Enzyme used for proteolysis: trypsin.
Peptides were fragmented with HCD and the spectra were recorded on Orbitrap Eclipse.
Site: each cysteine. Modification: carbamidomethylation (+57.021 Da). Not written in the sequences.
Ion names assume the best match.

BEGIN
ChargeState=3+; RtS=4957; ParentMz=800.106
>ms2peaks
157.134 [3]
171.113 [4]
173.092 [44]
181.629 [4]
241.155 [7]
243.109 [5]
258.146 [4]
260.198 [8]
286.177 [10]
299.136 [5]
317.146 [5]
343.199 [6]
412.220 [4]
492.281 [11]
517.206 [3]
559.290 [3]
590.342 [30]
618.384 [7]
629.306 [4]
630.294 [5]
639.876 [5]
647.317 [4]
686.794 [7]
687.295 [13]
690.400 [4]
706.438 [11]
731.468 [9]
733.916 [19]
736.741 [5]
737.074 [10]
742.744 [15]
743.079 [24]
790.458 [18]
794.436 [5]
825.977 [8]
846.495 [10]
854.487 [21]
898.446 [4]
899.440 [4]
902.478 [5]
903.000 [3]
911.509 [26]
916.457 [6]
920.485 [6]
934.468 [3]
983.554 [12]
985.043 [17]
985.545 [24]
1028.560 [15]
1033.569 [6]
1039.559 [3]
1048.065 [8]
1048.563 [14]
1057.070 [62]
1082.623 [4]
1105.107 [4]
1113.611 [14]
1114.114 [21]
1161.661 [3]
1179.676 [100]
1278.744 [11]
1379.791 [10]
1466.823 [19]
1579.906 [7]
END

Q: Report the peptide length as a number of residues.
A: 24 residues long.

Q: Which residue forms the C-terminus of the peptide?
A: That is lysine (K).

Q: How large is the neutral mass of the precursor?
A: 2397.296 Da; that is (m/z − 1.00728) times 3.

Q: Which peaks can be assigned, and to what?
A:
1179.676 y11
1057.070 y21++
173.092 b2
590.342 y11++
911.509 y18++
985.545 y19++ isotope
743.079 y22+++ isotope
1114.114 y22++ isotope
854.487 y17++
733.916 y14++
1466.823 y14
790.458 y15++
985.043 y19++
742.744 y22+++
1028.560 y20++
1048.563 y21-NH3++
1113.611 y22++
983.554 y9
1278.744 y12
492.281 y9++
286.177 b3
846.495 y8
1379.791 y13
731.468 y7
260.198 y2
825.977 y16++
1048.065 y21-H2O++
1579.906 y15
618.384 y6
343.199 b4
794.436 precursor-NH3+++
639.876 y12++
243.109 internal-NGA
412.220 b5-H2O
258.146 internal-IGS
1105.107 y22-NH3++
171.113 internal-IG
1082.623 y10
690.400 y13++
559.290 b6-H2O
903.000 y18-NH3++
1161.661 y11-H2O

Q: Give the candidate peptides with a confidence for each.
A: TAIGSFNGALSTVPVHDLGTTVIK
Match confidence: 99%